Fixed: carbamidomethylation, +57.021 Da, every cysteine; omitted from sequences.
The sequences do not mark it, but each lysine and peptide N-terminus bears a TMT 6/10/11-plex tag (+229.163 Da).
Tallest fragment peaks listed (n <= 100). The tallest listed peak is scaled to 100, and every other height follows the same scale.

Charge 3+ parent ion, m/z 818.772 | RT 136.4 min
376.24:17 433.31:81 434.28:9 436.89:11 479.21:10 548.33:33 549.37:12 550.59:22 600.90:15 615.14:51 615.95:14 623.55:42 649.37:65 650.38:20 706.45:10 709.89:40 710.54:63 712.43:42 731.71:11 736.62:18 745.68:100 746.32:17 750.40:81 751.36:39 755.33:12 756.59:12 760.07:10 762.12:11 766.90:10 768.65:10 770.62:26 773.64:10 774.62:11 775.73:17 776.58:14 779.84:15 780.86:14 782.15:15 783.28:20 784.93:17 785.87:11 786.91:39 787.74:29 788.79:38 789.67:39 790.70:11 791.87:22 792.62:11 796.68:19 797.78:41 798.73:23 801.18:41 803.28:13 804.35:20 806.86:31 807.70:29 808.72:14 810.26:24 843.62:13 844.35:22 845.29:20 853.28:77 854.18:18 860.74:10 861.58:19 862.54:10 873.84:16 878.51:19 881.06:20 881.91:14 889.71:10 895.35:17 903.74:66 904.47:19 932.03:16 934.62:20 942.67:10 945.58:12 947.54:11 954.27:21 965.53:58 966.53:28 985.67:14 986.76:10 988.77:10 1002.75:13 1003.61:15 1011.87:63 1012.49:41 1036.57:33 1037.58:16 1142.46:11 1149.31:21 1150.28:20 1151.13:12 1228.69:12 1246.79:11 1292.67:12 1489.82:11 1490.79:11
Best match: RSALQSINEW(kyn)ASQTTDGK (90%)
Mods: oxidation to kynurenine on W10
Chemical formula: C98[13C]8H174N28[15N]2O36
Neutral mass: 2453.294 Da
Residues whose order the peaks leave open: R1-S6, N8-E9
Fragment matches:
m/z 745.68: b11²⁺
m/z 433.31: y2
m/z 750.40: y5
m/z 853.28: b13²⁺
m/z 903.74: b14²⁺
m/z 649.37: y4
m/z 1011.87: b16²⁺
m/z 965.53: y7
m/z 615.14: b9²⁺
m/z 709.89: b10²⁺
m/z 751.36: y5 13C
m/z 788.79: b12²⁺
m/z 548.33: y3
m/z 1036.57: y8
m/z 966.53: y7 13C
m/z 791.87: y12²⁺
m/z 954.27: b15²⁺
m/z 650.38: y4 13C
m/z 878.51: y6
m/z 376.24: y1
m/z 1037.58: y8 13C
m/z 985.67: b7
m/z 549.37: y3 13C
m/z 1228.69: b9
m/z 436.89: b6²⁺
m/z 1490.79: b11 13C
m/z 1489.82: b11
m/z 986.76: b7 13C
m/z 434.28: y2 13C

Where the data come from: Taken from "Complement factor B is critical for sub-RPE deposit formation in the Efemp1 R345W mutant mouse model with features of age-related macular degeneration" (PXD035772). Organism(s): Mus musculus. Digestion: trypsin. Instrument: Orbitrap Fusion Lumos (fragmentation by CID). Fragments were measured at unit resolution, so match them within 0.5 m/z.